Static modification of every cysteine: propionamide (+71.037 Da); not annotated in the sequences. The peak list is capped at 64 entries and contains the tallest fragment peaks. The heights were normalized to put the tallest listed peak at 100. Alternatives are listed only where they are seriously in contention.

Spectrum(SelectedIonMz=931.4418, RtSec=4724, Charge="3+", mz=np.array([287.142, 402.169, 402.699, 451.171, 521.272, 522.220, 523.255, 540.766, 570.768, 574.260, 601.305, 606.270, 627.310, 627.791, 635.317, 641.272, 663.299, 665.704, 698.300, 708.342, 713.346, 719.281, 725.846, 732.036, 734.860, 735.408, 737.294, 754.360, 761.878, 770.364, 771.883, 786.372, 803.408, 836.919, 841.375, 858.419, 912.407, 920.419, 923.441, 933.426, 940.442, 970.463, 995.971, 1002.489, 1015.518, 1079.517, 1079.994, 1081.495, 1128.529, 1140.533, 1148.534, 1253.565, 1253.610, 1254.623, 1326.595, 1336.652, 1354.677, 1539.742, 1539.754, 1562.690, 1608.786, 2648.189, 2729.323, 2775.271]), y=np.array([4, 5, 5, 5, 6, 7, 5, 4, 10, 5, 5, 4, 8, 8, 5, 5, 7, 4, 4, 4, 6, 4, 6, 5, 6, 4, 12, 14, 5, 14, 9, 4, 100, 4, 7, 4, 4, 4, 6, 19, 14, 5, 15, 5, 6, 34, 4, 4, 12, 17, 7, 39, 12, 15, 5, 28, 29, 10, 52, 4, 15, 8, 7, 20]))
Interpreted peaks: 1079.517: y9 | 1254.623: y11 13C | 1608.786: b17-H2O | 770.364: b16 2+ | 1253.610: y11 | 1539.742: b16 | 627.310: y11 2+ | 1148.534: y10-H2O | 522.220: b11 2+ | 521.272: y5 | 923.441: y8
Proposed peptides:
  QPGSSTSSSSHLAKPSSSRLCDTSSAR: 60%

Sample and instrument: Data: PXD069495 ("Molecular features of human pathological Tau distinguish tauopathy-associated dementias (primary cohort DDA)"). Sample organism: Homo sapiens. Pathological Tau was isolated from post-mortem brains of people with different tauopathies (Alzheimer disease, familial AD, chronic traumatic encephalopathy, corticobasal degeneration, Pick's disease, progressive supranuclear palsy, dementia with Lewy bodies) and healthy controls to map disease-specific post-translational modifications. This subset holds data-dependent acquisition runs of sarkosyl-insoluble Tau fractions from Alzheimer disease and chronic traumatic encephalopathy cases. Recorded for this sample: material: cerebral cortex; clinical group: Alzheimer disease; extract: sarkosyl-insoluble fraction. The proteins were cleaved with trypsin. The instrument was timsTOF Pro.